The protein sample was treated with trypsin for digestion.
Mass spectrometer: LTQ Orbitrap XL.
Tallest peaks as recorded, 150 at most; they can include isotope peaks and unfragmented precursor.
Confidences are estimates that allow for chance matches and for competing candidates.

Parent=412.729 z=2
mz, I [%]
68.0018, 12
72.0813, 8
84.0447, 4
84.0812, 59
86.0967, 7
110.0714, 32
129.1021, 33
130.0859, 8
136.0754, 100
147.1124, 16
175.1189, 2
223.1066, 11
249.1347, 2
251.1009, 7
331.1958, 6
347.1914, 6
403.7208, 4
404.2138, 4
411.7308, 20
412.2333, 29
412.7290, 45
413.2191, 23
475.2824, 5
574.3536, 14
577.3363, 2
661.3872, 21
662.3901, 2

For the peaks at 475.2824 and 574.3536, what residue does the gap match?
The gap comes to 99.0712. The residue that fits is valine (V), residue mass 99.0684.

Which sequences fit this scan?
YSVKAEK, 99%

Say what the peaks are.
72.0813: imm. V | 84.0447: imm. E-H2O | 84.0812: imm. K-NH3 | 129.1021: y1-H2O | 130.0859: y1-NH3 | 136.0754: imm. Y | 147.1124: y1 | 223.1066: a2 | 251.1009: b2 | 331.1958: y6++ | 347.1914: y3 | 403.7208: precursor-H2O++ | 404.2138: precursor-NH3++ | 412.7290: precursor++ | 475.2824: y4 | 574.3536: y5 | 661.3872: y6 | 662.3901: y6 isotope

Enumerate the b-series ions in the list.
b2.

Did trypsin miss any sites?
The missed-cleavage count is 1, with no cut after K4.

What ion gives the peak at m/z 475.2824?
At m/z 475.2824: y4, corresponding to the last 4 residues (KAEK), charge 1+.